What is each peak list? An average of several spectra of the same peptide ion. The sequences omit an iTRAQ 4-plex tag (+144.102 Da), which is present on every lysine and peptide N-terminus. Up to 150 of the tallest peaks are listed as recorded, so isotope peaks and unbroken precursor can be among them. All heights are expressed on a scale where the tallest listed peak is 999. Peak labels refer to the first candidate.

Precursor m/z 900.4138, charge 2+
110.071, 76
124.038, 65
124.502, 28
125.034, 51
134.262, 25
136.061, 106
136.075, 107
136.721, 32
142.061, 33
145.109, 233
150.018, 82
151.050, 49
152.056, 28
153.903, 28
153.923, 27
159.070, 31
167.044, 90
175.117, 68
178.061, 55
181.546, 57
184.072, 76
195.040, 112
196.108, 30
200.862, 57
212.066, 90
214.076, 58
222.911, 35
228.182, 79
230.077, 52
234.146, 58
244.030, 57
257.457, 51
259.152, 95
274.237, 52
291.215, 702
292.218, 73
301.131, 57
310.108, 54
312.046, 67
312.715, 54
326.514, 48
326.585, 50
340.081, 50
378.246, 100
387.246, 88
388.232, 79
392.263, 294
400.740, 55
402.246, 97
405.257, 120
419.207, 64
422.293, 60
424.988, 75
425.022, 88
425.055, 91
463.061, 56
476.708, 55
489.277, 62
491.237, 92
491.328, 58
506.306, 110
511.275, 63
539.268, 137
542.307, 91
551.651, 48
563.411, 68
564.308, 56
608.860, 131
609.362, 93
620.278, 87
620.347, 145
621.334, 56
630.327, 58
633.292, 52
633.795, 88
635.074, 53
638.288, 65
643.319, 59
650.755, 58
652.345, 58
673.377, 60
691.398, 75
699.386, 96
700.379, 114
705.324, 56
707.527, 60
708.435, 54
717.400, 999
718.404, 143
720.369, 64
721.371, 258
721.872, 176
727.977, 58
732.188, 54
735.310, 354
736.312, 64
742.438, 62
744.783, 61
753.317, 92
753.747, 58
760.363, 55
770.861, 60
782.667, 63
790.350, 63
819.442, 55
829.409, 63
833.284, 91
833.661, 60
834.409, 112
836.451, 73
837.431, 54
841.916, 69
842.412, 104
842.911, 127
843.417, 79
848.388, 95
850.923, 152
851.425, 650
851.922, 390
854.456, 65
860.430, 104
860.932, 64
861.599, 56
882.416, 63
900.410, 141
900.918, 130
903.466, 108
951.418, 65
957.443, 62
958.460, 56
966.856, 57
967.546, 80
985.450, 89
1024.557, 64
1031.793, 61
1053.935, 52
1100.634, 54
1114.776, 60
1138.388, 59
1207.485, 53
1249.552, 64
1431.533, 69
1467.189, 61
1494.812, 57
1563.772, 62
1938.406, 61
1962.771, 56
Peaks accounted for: y(1)+ 291.215, y(2)+ 392.263, y(3)+ 506.306, y(4)+ 620.347, y(5)+ 717.400, y(6)+ 854.456, y(7)+ 967.546, b(1)+ 259.152, b(5)+ 833.284, y(3)-NH3+ 489.277, y(5)-H2O+ 699.386, y(5)-NH3+ 700.379, y(6)-H2O+ 836.451, y(6)-NH3+ 837.431, b(3)-H3PO4+ 491.237, b(4)-H3PO4+ 620.278, b(5)-H3PO4+ 735.310, b(6)-H3PO4+ 848.388, b(7)-H3PO4+ 985.450, parent-H3PO4++ 851.425, parent++ 900.410, H immonium 110.071, Y immonium 136.075, intact tag 145.109, y(1)+ M+1 292.218, y(5)+ M+1 718.404, b(5)-H3PO4+ M+1 736.312, parent-H3PO4++ M+1 851.922, parent++ M+1 900.918
Ranked matches:
1) NS(+79.97)YEDIHPNNTK (confident, 99%)
Modified residues: phosphorylation on S2
Chemical formula: C68[13C]6H115N20[15N]2O28P
Matched intensity: 41%

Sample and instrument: Material from Plasmodium falciparum was analysed. Which fragmentation method? HCD.